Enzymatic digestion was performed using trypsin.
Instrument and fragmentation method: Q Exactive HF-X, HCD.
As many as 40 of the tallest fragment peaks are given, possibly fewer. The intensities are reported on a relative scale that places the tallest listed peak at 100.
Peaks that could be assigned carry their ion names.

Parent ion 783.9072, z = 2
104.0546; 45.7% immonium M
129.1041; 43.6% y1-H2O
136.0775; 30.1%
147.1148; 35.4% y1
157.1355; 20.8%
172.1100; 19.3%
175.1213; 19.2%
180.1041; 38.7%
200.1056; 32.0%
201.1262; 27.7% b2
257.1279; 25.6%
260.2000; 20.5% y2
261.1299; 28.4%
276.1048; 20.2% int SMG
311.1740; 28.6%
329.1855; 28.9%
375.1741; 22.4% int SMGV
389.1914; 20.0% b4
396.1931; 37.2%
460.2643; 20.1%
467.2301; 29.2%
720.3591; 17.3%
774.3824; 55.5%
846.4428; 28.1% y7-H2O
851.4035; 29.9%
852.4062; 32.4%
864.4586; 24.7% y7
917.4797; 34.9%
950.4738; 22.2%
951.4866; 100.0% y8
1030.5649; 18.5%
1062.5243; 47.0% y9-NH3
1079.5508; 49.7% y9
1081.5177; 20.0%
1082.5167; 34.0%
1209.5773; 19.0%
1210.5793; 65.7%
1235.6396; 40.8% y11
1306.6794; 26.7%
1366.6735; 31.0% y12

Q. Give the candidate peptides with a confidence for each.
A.
#1 LSMGVQSFNDDLLK, secure, 99%
Likely interfering peptide: QAGVGAMVMSEISER [z=2] - 175.1213 [y1]; 200.1056 [b2]; 257.1279 [b3]; 720.3591 [y6]; 851.4035 [y7]; 950.4738 [y8]; 1081.5177 [y9]; 1209.5773 [y11]